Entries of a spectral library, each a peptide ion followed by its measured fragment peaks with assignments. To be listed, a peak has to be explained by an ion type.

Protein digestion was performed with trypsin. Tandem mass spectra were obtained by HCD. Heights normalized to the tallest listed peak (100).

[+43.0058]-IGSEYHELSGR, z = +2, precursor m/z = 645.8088
129.102/100 "a1",567.763/99 "y10++",698.358/96 "y6",561.300/79 "y5",136.076/75 "imm. Y",861.421/73 "y7",
1134.519/65 "y10",110.071/57 "imm. H",349.683/57 "y6++",102.055/51 "imm. E",432.258/46 "y4",431.216/37 "y7++",
175.119/35 "y1",539.252/32 "y9++",319.173/31 "y3",214.119/27 "b2",990.461/26 "y8",232.140/25 "y2",
127.050/24 "internal GS-H2O",145.061/24 "internal GS"
Estimated probability: 85%

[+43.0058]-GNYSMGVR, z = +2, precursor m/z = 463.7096
549.282/100 "y5",136.076/62 "imm. Y",175.119/43 "y1",331.209/39 "y3",712.344/39 "y6",101.035/23 "b1",
215.078/21 "b2",104.053/14 "imm. M",158.093/10 "y1-NH3",314.182/10 "y3-NH3",809.363/7 "y7-NH3"
Estimated probability: 90%

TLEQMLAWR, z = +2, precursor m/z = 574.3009
187.144/100 "a2",933.458/66 "y7",159.092/58 "imm. W",175.119/40 "y1",215.140/36 "b2",804.417/33 "y6",
432.236/32 "y3",101.071/26 "imm. Q",676.361/24 "y5",545.319/21 "y4",104.053/19 "imm. M",102.055/16 "imm. E",
158.093/14 "y1-NH3"
Estimated probability: 99%

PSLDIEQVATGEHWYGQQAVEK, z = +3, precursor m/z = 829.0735
413.203/100 "b4",110.071/84 "imm. H",147.113/76 "y1",185.092/71 "b2",136.076/71 "imm. Y",157.097/59 "a2",
129.102/57 "y1-H2O",922.465/51 "y8",130.086/47 "y1-NH3",167.082/42 "b2-H2O",1108.546/39 "y9",258.145/38 "y2-H2O",
276.155/37 "y2",201.124/30 "internal SL",1603.752/29 "y14",759.401/27 "y7",980.465/25 "y17++",173.129/24 "internal SL-CO",
1245.604/24 "y10",316.151/24 "internal SLD",280.166/23 "b3-H2O",101.071/22 "imm. Q",1094.521/22 "y19++",1194.580/21 "y21++",
1532.717/21 "y13",258.109/21 "internal EQ",802.379/20 "y14++",1431.668/19 "y12",375.224/19 "y3",102.055/19 "imm. E",
907.425/18 "y16-NH3++",623.306/18 "y10++",229.119/18 "internal LD",446.262/16 "y4"
Estimated probability: 99%